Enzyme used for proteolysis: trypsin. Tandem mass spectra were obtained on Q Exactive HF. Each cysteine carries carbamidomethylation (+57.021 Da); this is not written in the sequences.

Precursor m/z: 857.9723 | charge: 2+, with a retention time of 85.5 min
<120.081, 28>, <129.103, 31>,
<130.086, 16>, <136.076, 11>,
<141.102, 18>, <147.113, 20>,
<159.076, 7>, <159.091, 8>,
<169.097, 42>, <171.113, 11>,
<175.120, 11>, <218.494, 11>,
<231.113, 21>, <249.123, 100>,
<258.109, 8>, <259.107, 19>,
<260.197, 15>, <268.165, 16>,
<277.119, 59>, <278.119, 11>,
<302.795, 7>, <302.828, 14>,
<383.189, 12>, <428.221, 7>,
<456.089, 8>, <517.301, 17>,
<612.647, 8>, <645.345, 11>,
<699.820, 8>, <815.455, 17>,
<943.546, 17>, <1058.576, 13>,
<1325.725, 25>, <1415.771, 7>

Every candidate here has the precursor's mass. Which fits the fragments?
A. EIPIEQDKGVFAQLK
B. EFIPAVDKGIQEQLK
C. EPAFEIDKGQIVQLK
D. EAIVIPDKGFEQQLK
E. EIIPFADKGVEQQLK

Final answer: B, EFIPAVDKGIQEQLK.

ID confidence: 0.99
Interpreted peaks: 147.11 is y1, 260.20 is y2, 517.30 is y4, 645.35 is y5, 815.46 is y7, 943.55 is y8, 1058.58 is y9, 1325.73 is y12, 277.12 is b2, 129.10 is y1-H2O, 130.09 is y1-NH3, 259.11 is b2-H2O, 249.12 is a2, 141.10 is int. PA-CO, 169.10 is int. PA, 171.11 is int. AV, 258.11 is int. QE, 268.17 is int. PAV, 383.19 is int. PAVD, 120.08 is imm. F